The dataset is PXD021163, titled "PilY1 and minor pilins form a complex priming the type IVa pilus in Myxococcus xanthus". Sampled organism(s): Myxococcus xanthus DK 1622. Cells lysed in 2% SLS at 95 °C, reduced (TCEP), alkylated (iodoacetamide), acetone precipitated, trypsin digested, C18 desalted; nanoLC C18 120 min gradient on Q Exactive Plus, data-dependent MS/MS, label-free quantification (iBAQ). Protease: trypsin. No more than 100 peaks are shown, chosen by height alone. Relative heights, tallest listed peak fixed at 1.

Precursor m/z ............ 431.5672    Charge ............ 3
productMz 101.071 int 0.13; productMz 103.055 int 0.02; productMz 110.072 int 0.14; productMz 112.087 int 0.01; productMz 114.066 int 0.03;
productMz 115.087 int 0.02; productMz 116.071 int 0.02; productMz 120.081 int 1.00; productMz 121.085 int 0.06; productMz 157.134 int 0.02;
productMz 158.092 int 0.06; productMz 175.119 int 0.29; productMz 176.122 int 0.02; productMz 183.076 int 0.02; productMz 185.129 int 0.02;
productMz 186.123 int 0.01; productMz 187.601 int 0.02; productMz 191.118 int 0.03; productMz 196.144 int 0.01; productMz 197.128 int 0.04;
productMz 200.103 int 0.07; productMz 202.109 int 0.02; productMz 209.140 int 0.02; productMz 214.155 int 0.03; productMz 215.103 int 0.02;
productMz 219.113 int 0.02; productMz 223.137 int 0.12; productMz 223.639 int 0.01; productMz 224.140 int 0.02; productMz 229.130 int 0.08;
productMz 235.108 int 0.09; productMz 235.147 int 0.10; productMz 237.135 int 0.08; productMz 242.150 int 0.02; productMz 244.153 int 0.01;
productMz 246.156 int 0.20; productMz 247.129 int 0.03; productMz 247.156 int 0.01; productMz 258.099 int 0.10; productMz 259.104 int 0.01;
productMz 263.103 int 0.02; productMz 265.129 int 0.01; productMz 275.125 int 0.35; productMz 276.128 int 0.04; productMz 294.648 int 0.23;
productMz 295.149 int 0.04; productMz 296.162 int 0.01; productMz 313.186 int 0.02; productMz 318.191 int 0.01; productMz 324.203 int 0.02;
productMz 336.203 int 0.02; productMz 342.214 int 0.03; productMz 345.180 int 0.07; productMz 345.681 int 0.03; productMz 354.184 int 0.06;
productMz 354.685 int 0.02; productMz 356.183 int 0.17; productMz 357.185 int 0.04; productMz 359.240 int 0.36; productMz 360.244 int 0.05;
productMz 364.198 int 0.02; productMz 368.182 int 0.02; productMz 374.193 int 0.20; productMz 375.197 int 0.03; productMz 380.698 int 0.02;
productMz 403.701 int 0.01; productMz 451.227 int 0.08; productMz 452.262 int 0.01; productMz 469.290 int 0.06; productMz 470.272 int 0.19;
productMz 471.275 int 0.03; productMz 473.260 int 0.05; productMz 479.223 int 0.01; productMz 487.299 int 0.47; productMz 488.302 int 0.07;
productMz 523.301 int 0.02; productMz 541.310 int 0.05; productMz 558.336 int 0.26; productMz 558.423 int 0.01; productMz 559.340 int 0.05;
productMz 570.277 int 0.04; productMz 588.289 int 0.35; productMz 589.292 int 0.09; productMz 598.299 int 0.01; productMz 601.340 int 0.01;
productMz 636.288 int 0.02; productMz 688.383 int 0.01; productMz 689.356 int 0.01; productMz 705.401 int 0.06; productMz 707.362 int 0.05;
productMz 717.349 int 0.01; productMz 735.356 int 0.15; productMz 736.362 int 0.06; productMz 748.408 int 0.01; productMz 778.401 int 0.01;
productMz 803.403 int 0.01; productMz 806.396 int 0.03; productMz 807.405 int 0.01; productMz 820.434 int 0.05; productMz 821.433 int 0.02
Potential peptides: {"HHVVDFAQLAR": "almost certain, 99%"}
Monoisotopic mass: 1291.6786 Da | Precursor error: +0.9 ppm | Share of listed intensity explained: 87% | Cleavages seen: 9 of 10 | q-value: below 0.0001 | Precursor neutral mass: 1291.680 Da
Matched peaks: y1 at 175.119, y2 at 246.156, y3 at 359.240, y4 at 487.299, y4++ at 244.153, y5 at 558.336, y6 at 705.401, y7 at 820.434, b2 at 275.125, b3 at 374.193, b3++ at 187.601, b4 at 473.260, b4++ at 237.135, b5 at 588.289, b5++ at 294.648, b6 at 735.356, b6++ at 368.182, b7 at 806.396, b7++ at 403.701, y1-NH3 at 158.092, y2-NH3 at 229.130, y3-NH3 at 342.214, y4-H2O at 469.290, y4-NH3 at 470.272, y5-NH3 at 541.310, y6-NH3 at 688.383, y7-NH3 at 803.403, b3-H2O at 356.183, b5-H2O at 570.277, b6-H2O at 717.349, a2 at 247.129, a6 at 707.362, a7 at 778.401, internal-LA-CO at 157.134, internal-LA at 185.129, internal-FA-CO at 191.118, internal-AQ at 200.103, internal-QL-CO at 214.155, internal-VD at 215.103, internal-FA at 219.113, internal-DF-CO at 235.108, internal-QL at 242.150, internal-DF at 263.103, internal-AQL at 313.186, internal-HVV at 336.203, internal-HVVD at 451.227, immonium Q at 101.071, immonium H at 110.072, immonium R-NH3 at 112.087, immonium F at 120.081, immonium F isotope at 121.085, y1 isotope at 176.122, b2 isotope at 276.128, b5++ isotope at 295.149, b3-H2O isotope at 357.185, y3 isotope at 360.244, b3 isotope at 375.197, y4-NH3 isotope at 471.275, y4 isotope at 488.302, y5 isotope at 559.340, b5 isotope at 589.292, b6 isotope at 736.362, b7 isotope at 807.405, y7 isotope at 821.433